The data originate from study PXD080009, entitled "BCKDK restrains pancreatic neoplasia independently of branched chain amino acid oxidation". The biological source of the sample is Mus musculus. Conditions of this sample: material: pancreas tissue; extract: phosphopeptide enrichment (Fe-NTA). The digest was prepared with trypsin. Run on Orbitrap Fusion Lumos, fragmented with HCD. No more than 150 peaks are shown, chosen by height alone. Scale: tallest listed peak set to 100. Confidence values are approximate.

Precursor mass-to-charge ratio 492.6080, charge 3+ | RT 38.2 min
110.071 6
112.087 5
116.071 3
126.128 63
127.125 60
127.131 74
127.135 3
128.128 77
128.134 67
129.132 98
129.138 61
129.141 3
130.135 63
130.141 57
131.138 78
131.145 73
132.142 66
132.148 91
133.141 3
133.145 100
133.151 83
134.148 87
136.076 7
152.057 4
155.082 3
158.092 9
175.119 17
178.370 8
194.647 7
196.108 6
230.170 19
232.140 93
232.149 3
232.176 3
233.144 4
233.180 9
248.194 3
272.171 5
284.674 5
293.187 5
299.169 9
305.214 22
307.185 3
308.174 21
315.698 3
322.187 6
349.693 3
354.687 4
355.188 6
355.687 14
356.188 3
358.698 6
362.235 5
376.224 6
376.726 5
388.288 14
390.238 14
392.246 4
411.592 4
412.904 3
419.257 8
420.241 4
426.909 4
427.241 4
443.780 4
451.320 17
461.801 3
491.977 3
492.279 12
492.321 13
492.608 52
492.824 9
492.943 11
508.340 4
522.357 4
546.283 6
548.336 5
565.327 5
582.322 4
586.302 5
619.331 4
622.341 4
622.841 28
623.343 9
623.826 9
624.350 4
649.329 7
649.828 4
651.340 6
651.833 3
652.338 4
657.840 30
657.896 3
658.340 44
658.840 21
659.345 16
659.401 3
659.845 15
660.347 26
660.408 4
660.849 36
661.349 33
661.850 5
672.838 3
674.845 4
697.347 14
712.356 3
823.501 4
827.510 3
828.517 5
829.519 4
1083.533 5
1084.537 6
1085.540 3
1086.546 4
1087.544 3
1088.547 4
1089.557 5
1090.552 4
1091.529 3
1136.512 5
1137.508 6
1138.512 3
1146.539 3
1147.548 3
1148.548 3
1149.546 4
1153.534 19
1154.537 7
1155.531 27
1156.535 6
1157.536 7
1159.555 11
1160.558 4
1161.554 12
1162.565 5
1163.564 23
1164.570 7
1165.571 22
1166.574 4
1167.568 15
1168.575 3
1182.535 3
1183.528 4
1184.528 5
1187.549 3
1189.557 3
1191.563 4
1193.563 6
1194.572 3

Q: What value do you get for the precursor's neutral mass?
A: 1474.802 Da = 3 × (m/z − 1.00728).

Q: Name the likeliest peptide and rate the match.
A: [TMTpro]-GGYDK[TMTpro]DGR (confidence 0.99)

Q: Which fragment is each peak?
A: 133.145 tag reporter, 129.132 tag reporter, 232.140 y2, 132.148 tag reporter, 134.148 tag reporter, 133.151 tag reporter, 131.138 tag reporter, 128.128 tag reporter, 127.131 tag reporter, 131.145 tag reporter, 128.134 tag reporter, 132.142 tag reporter, 130.135 tag reporter, 126.128 tag reporter, 129.138 tag reporter, 127.125 tag reporter, 130.141 tag reporter, 492.608 precursor 3+, 622.841 b6 2+, 305.214 cleaved tag, 175.119 y1, 390.238 y4 2+, 697.347 b4, 492.943 precursor 3+ isotope, 623.343 b6 2+ isotope, 158.092 y1-NH3, 419.257 b2, 136.076 immonium Y, 565.327 b5 2+, 112.087 immonium R-NH3, 362.235 b1, 233.144 y2 isotope, 582.322 b3, 129.141 tag reporter, 127.135 tag reporter, 133.141 tag reporter